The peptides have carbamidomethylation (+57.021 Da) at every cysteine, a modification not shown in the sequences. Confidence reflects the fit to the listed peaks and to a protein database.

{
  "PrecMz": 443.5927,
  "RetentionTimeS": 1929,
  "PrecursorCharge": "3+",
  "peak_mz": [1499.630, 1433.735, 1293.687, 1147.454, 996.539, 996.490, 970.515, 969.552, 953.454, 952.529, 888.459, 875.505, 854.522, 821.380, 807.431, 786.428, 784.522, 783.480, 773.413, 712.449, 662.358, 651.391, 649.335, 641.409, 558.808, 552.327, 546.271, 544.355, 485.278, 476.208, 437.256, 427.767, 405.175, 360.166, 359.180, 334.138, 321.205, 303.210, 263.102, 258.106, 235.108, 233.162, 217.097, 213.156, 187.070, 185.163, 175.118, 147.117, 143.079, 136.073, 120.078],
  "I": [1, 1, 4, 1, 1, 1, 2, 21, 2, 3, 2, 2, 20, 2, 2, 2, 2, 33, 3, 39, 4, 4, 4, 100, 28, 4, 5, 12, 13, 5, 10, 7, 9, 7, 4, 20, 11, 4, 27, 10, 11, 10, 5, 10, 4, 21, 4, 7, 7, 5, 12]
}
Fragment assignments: 175.12 y1, 303.21 y2, 544.36 y4, 641.41 y5, 321.21 y5(2+), 712.45 y6, 783.48 y7, 854.52 y8, 427.77 y8(2+), 969.55 y9, 485.28 y9(2+), 558.81 y10(2+), 213.16 b2, 952.53 y9-NH3, 185.16 a2, 143.08 int(AA), 187.07 int(DA), 235.11 int(FD-CO), 258.11 int(DAA), 263.10 int(FD), 334.14 int(FDA), 405.18 int(FDAA), 120.08 immonium F
Shortlist:
  VIFDAAAPIQKR (confidence 99%)
Matched intensity: 81%
Backbone bonds with an ion: 9 of 11
From protein: Apolipoprotein B-100-like (LOC109112646, A0A9R0BGJ3)
Location: 529-540
Organism: Cyprinus carpio
Order taken from the database: V1-I2, I9-Q10

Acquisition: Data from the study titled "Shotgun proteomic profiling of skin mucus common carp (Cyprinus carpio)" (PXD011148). The material is from Cyprinus carpio. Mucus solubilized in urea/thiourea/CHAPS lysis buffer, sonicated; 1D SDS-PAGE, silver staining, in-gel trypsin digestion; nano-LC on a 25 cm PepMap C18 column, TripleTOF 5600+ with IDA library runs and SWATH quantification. The sample: material: skin mucus; treatment: non-exposed control; group: non-exposed control. Digestion of the proteins employed trypsin. Instrument used: TripleTOF 5600.